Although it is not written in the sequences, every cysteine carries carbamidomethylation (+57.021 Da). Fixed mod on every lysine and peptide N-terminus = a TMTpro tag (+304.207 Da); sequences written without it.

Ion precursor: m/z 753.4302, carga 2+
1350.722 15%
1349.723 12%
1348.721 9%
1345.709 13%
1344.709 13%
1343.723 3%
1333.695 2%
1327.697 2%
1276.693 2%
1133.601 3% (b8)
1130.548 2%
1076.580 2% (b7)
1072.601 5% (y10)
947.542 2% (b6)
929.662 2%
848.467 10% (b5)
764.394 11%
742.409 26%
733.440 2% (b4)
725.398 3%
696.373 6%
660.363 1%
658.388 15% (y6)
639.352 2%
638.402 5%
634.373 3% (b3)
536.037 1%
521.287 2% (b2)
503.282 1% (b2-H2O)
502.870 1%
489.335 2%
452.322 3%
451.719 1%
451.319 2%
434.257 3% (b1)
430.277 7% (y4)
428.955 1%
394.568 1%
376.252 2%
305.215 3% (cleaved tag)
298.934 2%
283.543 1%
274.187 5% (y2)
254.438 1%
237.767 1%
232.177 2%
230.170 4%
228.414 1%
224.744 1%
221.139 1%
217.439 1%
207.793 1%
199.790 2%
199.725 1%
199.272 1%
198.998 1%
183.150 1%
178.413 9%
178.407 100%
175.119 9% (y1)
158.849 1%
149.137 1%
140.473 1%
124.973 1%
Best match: ESIVDVEGVVR
Conf.: 99%
Elemental formula: C59[13C]7H113N15[15N]2O22
Monoisotopic mass: 1504.8422 Da
Error: +2.4 ppm
Bond coverage: 10 of 10
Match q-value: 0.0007
Protein: Aspartate--tRNA ligase, cytoplasmic (DARS1, P14868)
Position in protein: 111-121
Organism: Homo sapiens
Measured neutral mass: 1504.846 Da
Residues the ladder does not order: none

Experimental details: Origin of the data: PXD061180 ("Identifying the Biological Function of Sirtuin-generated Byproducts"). Sample species: Homo sapiens. The sample: strain: HCT116; material: cell lysate; extract: soluble fraction after 48-58 °C heat gradient; multiplexed treatments: water control, O-acetyl-ADP-ribose, ADP-ribose, nicotinamide, NAD, AMP (1 mM each). The sample was digested using trypsin. Instrument = Orbitrap Fusion Lumos; fragmentation = HCD.